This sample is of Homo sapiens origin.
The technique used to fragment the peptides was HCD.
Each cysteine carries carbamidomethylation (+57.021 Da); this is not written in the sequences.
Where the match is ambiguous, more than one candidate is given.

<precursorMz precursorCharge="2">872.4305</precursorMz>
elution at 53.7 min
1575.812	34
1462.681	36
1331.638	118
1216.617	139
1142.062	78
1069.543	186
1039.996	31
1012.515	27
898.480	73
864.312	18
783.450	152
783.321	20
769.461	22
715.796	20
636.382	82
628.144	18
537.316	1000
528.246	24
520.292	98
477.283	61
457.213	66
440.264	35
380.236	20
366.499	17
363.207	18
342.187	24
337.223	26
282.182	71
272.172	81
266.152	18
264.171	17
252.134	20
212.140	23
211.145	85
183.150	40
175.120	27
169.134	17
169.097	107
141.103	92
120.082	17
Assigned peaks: {"175.120": "y1 +R", "272.172": "y2 +P", "440.264": "y4 +PA", "537.316": "y5 +P", "636.382": "y6 +V", "783.450": "y7 +F", "898.480": "y8 +D", "1012.515": "y9 +N", "1069.543": "y10 +G", "1216.617": "y11 +F", "1331.638": "y12 +D", "1462.681": "y13 +M", "169.097": "b2 +AP", "282.182": "b3 +L", "528.246": "b5 +MD", "520.292": "y5-NH3", "264.171": "b3-H2O", "141.103": "a2", "183.150": "int PL-CO", "211.145": "int PL", "266.152": "int PPA", "342.187": "int PLM", "457.213": "int PLMD", "120.082": "immonium F"}
Rank 1: APLMDFGNDFVPPAPR
Reliability: 99%
Molecular formula: C80H118N20O22S
Source protein: Reticulon-4 (RTN4, Q9NQC3)
Location: 76-91
Species: Homo sapiens